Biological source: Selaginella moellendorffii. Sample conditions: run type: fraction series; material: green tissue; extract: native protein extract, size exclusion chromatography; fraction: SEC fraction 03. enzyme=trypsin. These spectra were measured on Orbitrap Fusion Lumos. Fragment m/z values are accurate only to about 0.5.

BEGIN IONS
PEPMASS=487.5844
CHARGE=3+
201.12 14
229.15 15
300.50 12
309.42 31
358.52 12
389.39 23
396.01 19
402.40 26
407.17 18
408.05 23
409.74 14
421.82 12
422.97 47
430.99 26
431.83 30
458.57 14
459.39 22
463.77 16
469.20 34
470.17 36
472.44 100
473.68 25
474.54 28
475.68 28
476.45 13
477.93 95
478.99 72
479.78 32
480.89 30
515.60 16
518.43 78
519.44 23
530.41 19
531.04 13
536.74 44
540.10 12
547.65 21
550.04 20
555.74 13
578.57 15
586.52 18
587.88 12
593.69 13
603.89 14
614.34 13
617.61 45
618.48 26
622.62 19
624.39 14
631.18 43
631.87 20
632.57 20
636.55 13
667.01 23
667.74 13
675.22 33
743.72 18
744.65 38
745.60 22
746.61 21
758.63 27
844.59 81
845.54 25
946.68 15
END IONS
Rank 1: VTHYEDVVETLR
Confidence in the match: 98%
Mods: none | Elemental formula: C64H101N17O22 | Precursor mass error: +0.5 ppm | Matched intensity: 31% | Backbone bonds with an ion: 4 of 11 | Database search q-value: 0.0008 | Protein: NAD-dependent epimerase/dehydratase domain-containing protein (SELMODRAFT_154000, D8SBJ5) | Location: 256-267 | Taxon: Selaginella moellendorffii | Neutral mass: 1459.731 Da
Marked peaks: 389.39 y3 | 518.43 y4 | 617.61 y5 | 309.42 y5(2+) | 631.18 y10(2+) | 844.59 b7 | 422.97 b7(2+) | 472.44 b8(2+) | 536.74 b9(2+) | 519.44 y4 iso1 | 845.54 b7 iso1